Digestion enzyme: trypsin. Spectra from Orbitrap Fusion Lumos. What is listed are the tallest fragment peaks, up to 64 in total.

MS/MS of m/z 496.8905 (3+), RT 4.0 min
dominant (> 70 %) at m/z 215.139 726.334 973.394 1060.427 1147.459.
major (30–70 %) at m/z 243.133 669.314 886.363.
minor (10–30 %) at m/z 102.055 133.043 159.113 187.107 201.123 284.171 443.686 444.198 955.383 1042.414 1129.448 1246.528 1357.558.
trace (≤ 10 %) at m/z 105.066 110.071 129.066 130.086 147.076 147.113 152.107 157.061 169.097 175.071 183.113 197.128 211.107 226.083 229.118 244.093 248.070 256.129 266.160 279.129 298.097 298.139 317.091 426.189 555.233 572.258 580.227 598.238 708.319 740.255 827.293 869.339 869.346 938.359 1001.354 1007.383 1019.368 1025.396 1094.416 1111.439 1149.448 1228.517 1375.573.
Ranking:
#1 LEVSSSC(+57.02)GPQC(+57.02)HK (confidence 0.99)
PTMs: carbamidomethylation on C7 and carbamidomethylation on C11
Calculated monoisotopic mass: 1487.6497 Da
Mass error: -0.0 ppm
Intensity explained: 87%
Cleavages seen: 12 of 12
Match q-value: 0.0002
Neutral mass: 1487.650 Da
Order not fixed by the main ion series: none
Peaks accounted for: 147.11 -> y1; 284.17 -> y2; 444.20 -> y3; 572.26 -> y4; 669.31 -> y5; 726.33 -> y6; 886.36 -> y7; 443.69 -> y7++; 973.39 -> y8; 1060.43 -> y9; 1147.46 -> y10; 1246.53 -> y11; 1375.57 -> y12; 243.13 -> b2; 130.09 -> y1-NH3; 266.16 -> y2-H2O; 426.19 -> y3-H2O; 555.23 -> y4-NH3; 869.34 -> y7-NH3; 955.38 -> y8-H2O; 1042.41 -> y9-H2O; 1129.45 -> y10-H2O; 1228.52 -> y11-H2O; 1357.56 -> y12-H2O; 215.14 -> a2; 147.08 -> SS-CO internal; 157.06 -> SS-H2O internal; 159.11 -> VS-CO internal; 169.10 -> VS-H2O internal; 175.07 -> SS internal; 187.11 -> VS internal; 201.12 -> EV-CO internal; 211.11 -> EV-H2O internal; 229.12 -> EV internal; 248.07 -> SC(+57.02) internal; 298.10 -> C(+57.02)H internal; 102.06 -> imm. E; 110.07 -> imm. H; 133.04 -> imm. C(cam)